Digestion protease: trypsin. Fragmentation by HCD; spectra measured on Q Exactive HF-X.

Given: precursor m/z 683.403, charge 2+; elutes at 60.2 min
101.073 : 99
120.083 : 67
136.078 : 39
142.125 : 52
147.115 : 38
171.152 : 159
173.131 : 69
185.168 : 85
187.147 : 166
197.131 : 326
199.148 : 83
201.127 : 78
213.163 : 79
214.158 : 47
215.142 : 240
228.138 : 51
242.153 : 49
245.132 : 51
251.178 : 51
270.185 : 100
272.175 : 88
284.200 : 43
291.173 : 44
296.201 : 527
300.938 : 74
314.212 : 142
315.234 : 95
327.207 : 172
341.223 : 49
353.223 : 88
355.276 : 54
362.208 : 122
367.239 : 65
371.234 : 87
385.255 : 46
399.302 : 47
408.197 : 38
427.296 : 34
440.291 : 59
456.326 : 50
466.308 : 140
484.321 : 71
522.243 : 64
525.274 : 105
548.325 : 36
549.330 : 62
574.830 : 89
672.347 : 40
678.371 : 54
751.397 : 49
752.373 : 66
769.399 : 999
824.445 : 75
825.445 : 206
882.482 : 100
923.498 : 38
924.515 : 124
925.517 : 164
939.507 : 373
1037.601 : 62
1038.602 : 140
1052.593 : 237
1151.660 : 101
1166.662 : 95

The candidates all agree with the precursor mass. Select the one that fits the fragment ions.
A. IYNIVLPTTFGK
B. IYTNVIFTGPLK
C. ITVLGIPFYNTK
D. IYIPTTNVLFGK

ITVLGIPFYNTK, option C.

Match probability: 0.99
Peak identities: 147.115 y1, 362.208 y3, 525.274 y4, 672.347 y5, 769.399 y6, 882.482 y7, 939.507 y8, 1052.593 y9, 1151.660 y10, 215.142 b2, 314.212 b3, 427.296 b4, 484.321 b5, 752.373 y6-NH3, 197.131 b2-H2O, 296.201 b3-H2O, 466.308 b5-H2O, 187.147 a2, 399.302 a4, 456.326 a5, 173.131 TV-CO internal, 185.168 VL-CO internal, 201.127 TV internal, 213.163 VL internal, 245.132 PF internal, 270.185 VLG internal, 284.200 LGI internal, 371.234 TVLG internal, 408.197 PFY internal, 522.243 PFYN internal, 120.083 immonium F, 136.078 immonium Y
Likely interfering peptide: VVQLVFEYLPR [z=2] - 199.148 b2, 272.175 y2, 327.207 b3, 440.291 b4, 548.325 y4, 824.445 y6